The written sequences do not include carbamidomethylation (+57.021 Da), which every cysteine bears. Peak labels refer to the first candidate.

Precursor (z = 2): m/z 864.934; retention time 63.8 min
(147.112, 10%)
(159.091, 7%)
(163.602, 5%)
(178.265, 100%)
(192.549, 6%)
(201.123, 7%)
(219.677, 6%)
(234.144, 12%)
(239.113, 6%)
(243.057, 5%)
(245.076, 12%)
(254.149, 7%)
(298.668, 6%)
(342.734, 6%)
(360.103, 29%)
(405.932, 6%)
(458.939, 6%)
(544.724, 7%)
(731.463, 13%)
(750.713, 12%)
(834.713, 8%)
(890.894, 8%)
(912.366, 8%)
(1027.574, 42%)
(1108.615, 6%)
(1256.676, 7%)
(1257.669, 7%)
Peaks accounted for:
y1 +K 147.112
y10 1027.574
y12 +TQ 1256.676
b2 +DE 245.076
b3 +D 360.103
y12 13C 1257.669
Rank 1: DEDITQPQSILAAAEK, 90%
Mods: none
Molecular formula: C73H121N19O29
Order taken from the database: D1-E2, T5-Q6, P7-E15

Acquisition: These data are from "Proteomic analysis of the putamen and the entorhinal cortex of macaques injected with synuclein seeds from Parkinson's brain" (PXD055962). Putamen and entorhinal cortex patches lysed in RIPA; 5 µg protein short SDS-PAGE, in-gel trypsin digestion, peptide extraction; label-free LC-MS/MS on Orbitrap Fusion Lumos. Experimental condition: organism: Papio (baboon). Peptides were produced with trypsin as the protease. MS2 spectra: HCD, acquired on Orbitrap Fusion Lumos.